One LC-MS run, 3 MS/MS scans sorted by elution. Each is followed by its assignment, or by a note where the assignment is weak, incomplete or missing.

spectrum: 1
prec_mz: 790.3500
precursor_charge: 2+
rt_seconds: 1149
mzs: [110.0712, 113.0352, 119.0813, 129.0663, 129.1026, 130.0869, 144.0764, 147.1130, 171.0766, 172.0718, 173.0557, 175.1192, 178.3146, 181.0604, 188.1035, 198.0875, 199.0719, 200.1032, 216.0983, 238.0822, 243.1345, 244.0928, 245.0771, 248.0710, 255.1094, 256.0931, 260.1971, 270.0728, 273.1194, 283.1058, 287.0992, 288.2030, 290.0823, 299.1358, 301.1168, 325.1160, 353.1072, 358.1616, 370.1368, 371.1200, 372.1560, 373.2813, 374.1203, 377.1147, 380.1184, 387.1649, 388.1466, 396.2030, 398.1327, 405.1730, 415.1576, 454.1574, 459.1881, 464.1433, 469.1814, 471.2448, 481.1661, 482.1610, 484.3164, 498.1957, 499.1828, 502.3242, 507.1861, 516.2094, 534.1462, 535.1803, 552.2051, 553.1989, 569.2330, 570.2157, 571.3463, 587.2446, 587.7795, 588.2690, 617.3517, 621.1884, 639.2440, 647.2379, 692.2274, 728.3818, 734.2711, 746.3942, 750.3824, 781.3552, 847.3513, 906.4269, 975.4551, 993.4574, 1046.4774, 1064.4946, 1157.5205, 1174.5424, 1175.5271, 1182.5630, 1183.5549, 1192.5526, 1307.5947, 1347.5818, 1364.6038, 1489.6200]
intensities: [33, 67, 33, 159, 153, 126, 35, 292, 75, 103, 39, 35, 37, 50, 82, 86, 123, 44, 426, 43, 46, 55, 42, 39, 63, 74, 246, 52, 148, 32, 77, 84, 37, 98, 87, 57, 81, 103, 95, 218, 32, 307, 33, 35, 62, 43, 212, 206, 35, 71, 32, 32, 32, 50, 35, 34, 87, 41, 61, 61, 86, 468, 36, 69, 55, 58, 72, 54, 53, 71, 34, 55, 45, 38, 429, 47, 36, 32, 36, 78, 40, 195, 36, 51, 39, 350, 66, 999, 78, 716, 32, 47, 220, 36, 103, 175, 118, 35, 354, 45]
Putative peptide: TNGDQASC[Carbamidomethyl]EN[Deamidated]ELLK (99%)
Modifications: carbamidomethylation on C8 and deamidation on N10
Precursor mass error: +1.4 ppm
Explained intensity: 76%
Cleavages seen: 12 of 13
Protein: Insulin receptor (INSR, P06213)
Peaks accounted for: {"y1-H2O": 129.1026, "y1-NH3": 130.0869, "int NG-CO": 144.0764, "y1": 147.1130, "int NG": 172.0718, "int GD": 173.0557, "a2": 188.1035, "b2-H2O": 198.0875, "b2-NH3": 199.0719, "int QA": 200.1032, "b2": 216.0983, "int EL": 243.1345, "int DQ": 244.0928, "int EN[Deamidated]": 245.0771, "int SC[Carbamidomethyl]": 248.0710, "b3-H2O": 255.1094, "b3-NH3": 256.0931, "y2": 260.1971, "b3": 273.1194, "int NGD": 287.0992, "int C[Carbamidomethyl]E": 290.0823, "int GDQ": 301.1168, "int N[Deamidated]EL": 358.1616, "b4-H2O": 370.1368, "b4-NH3": 371.1200, "y3": 373.2813, "int EN[Deamidated]E": 374.1203, "int SC[Carbamidomethyl]E": 377.1147, "b4": 388.1466, "int NGDQ": 415.1576, "int N[Deamidated]ELL": 471.2448, "y4-H2O": 484.3164, "b5-H2O": 498.1957, "b5-NH3": 499.1828, "y4": 502.3242, "b5": 516.2094, "b6-H2O": 569.2330, "b6-NH3": 570.2157, "b6": 587.2446, "y10-H2O^2+": 587.7795, "y10-NH3^2+": 588.2690, "y5": 617.3517, "y6-H2O": 728.3818, "y6": 746.3942, "y7": 906.4269, "y8-H2O": 975.4551, "y8": 993.4574, "y9-H2O": 1046.4774, "y9": 1064.4946, "y10-H2O": 1174.5424, "y10-NH3": 1175.5271, "y10": 1192.5526, "y12-NH3": 1347.5818, "y12": 1364.6038}

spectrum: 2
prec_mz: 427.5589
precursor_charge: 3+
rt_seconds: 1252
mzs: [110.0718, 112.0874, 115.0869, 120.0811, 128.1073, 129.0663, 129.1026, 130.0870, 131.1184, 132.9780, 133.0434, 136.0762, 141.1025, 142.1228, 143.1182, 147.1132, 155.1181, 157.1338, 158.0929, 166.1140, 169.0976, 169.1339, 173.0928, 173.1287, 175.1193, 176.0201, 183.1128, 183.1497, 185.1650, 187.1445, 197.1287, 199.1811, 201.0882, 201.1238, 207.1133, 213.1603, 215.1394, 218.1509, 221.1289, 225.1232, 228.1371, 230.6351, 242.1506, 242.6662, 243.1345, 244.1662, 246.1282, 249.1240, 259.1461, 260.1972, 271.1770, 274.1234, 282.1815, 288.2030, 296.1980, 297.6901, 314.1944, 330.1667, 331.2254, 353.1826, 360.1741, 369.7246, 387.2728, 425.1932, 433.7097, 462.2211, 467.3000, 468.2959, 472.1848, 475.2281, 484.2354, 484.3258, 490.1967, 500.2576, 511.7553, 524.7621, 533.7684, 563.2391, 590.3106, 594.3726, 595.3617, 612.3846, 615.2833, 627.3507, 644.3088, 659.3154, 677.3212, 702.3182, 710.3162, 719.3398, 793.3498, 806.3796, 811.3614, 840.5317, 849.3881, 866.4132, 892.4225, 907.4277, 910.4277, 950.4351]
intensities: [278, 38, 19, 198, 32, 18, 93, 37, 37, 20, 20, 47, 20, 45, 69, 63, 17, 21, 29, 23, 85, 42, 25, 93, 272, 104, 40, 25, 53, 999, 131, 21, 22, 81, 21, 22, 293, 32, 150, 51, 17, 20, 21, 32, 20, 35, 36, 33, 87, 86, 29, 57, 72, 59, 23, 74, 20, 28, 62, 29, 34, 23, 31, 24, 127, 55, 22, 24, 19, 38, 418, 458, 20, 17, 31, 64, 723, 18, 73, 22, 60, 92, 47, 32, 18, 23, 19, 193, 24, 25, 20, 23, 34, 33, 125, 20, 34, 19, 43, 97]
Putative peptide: TLVTFSDE[Carbamidomethyl]RR (65%); or TLVTFSD[Carbamidomethyl]ERR (10%)
Too few site-determining ions to place the modification firmly.
Peaks accounted for (best match): {"immonium R-NH3": 112.0874, "immonium F": 120.0811, "y1-NH3": 158.0929, "y2^2+": 166.1140, "int VT-CO": 173.1287, "y1": 175.1193, "int VT-H2O": 183.1128, "int LV-CO": 185.1650, "a2": 187.1445, "b2-H2O": 197.1287, "int VT": 201.1238, "int LV": 213.1603, "b2": 215.1394, "int TF-CO": 221.1289, "int TF": 249.1240, "y3^2+": 259.1461, "b3-H2O": 296.1980, "y2-NH3": 314.1944, "y5^2+": 360.1741, "y6-NH3^2+": 425.1932, "y6^2+": 433.7097, "y7-H2O^2+": 475.2281, "y7^2+": 484.2354, "y3-NH3": 500.2576, "y8-H2O^2+": 524.7621, "y8^2+": 533.7684, "y9^2+": 590.3106, "y4-NH3": 615.2833, "y5-NH3": 702.3182, "y5": 719.3398, "y6-NH3": 849.3881, "y6": 866.4132}

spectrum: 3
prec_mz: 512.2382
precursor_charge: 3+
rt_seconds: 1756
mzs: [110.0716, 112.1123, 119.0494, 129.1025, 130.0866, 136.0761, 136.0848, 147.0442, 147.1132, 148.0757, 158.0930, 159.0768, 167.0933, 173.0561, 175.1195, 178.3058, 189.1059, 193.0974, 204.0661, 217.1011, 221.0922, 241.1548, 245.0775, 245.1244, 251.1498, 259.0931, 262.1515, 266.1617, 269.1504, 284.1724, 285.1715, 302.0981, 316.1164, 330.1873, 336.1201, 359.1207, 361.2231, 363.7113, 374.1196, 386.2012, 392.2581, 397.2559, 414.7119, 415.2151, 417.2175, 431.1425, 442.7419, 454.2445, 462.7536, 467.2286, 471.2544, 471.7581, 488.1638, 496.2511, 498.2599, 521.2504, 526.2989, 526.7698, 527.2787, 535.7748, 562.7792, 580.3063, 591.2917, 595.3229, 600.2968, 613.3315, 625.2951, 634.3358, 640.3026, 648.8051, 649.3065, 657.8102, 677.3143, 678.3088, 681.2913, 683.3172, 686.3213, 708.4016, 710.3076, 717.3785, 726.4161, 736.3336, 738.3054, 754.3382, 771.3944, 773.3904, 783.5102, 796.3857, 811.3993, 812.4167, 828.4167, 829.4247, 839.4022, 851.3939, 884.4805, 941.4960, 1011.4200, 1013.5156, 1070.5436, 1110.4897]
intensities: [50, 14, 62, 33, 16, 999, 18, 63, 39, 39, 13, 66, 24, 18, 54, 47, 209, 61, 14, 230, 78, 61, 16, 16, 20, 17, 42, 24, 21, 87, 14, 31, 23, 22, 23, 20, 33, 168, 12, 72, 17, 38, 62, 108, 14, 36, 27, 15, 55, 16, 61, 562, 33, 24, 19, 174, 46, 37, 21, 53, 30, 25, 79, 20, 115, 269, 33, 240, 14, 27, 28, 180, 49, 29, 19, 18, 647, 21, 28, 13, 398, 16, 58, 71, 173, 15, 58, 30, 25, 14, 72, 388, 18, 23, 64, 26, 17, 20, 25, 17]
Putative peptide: YGDEE[Carbamidomethyl]LHLC[Carbamidomethyl]VSR (45%); or YGDEELH[Carbamidomethyl]LC[Carbamidomethyl]VSR (30%)
Too few site-determining ions to place the modification firmly.
Peaks accounted for (best match): {"immonium H": 110.0716, "immonium Y": 136.0761, "y1-NH3": 158.0930, "int GD": 173.0561, "y1": 175.1195, "a2": 193.0974, "b2": 221.0922, "int DE": 245.0775, "y2-NH3": 245.1244, "int LH": 251.1498, "y2": 262.1515, "int GDE": 302.0981, "int EE[Carbamidomethyl]": 316.1164, "b3": 336.1201, "y3": 361.2231, "y6^2+": 386.2012, "int DEE[Carbamidomethyl]": 431.1425, "y7^2+": 442.7419, "int GDEE[Carbamidomethyl]": 488.1638, "y4": 521.2504, "y8-H2O^2+": 526.7698, "y8^2+": 535.7748, "y9-H2O^2+": 591.2917, "y9^2+": 600.2968, "y5": 634.3358, "y10-H2O^2+": 648.8051, "y10-H2O^2+ isotope": 649.3065, "y10^2+": 657.8102, "y11-H2O^2+": 677.3143, "y11^2+": 686.3213, "y6": 771.3944, "y7": 884.4805, "y8": 1070.5436}

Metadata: Source species: Homo sapiens. The study asks whether phenylalanine impairs insulin signalling by modifying the insulin receptor. FLAG-tagged insulin receptor was expressed in HepG2 cells grown without or with methyl-phenylalanine, immunoprecipitated and analysed by LC-MS/MS to detect phenylalanylation of lysine 1057/1079 of the receptor beta chain. FLAG-tagged insulin receptor expressed in HepG2 cells, anti-FLAG magnetic bead pulldown, on-bead trypsin digestion; data-dependent LC-MS/MS on Orbitrap Fusion Lumos with HCD, compared against synthetic standard peptides. Digestion of the proteins employed trypsin. Note that the data were acquired on Orbitrap Fusion Lumos with HCD fragmentation.